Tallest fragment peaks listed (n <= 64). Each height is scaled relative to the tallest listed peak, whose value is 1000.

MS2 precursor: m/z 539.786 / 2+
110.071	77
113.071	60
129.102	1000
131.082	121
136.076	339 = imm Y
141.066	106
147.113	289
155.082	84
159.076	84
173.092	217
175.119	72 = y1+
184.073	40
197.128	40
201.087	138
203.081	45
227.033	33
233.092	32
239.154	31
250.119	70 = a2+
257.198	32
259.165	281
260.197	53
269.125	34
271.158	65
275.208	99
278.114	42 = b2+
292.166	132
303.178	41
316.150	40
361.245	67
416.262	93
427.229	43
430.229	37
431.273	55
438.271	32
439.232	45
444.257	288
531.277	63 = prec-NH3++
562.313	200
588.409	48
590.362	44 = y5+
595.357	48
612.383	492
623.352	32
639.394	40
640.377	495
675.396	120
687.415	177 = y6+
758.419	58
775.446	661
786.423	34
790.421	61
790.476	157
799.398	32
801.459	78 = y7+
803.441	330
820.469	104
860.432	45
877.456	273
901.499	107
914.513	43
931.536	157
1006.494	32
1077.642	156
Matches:
  NYNPSLKSR | 90%
Molecular formula: C46H75N15O15
Intensity explained: 10%
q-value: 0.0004
Order not fixed by the main ion series: N1-Y2, S5-S8

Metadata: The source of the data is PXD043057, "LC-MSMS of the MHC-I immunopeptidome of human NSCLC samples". Species of origin: Homo sapiens. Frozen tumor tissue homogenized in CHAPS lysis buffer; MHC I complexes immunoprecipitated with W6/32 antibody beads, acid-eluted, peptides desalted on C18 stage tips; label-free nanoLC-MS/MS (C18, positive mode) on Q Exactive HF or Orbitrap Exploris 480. Sample details: material: lung tumor tissue; clinical group: non-small cell lung carcinoma; extract: MHC class I immunoprecipitation (W6/32), eluted peptides. No enzymatic digestion preceded the measurement of these peptides.